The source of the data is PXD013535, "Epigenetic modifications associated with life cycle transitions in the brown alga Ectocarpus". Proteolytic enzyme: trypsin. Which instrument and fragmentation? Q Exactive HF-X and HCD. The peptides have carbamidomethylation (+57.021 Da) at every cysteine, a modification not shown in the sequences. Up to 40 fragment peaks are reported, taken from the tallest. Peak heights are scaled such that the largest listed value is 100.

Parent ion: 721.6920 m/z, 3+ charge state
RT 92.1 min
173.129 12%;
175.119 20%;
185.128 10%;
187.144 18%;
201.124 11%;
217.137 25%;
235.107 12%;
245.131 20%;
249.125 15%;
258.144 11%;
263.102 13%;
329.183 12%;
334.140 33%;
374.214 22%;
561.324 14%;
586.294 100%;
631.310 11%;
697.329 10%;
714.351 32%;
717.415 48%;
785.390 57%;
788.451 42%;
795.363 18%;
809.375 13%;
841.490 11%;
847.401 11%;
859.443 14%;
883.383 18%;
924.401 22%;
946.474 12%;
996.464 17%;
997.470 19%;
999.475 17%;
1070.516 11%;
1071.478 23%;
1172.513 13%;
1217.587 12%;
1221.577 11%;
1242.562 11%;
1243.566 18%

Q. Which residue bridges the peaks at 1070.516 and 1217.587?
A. Between the peaks lies a gap of 147.071, matching phenylalanine (F), for which the residue mass is 147.068.

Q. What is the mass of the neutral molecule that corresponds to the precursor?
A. 2162.054 Da; that is (m/z − 1.00728) times 3.

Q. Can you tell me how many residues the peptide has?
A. Its length is 20 residues.

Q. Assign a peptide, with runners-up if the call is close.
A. MLVGMVDTVFADVAQPDQAR
Chance of being right: 99%

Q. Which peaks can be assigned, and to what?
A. y1 at 175.119; y3 at 374.214; y5 at 586.294; y6 at 714.351; y7 at 785.390; y9 at 999.475; y10 at 1070.516; y11 at 1217.587; b2 at 245.131; b8 at 847.401; b9 at 946.474; y6-NH3 at 697.329; a2 at 217.137; int(TV-CO) at 173.129; int(TV) at 201.124; int(FAD) at 334.140
Looks chimeric with: YPSISYGDLYTLAGVTAIEK (3+, m/z 721.04): y5 at 561.324; y7 at 717.415; y8 at 788.451; b8 at 883.383; b9 at 996.464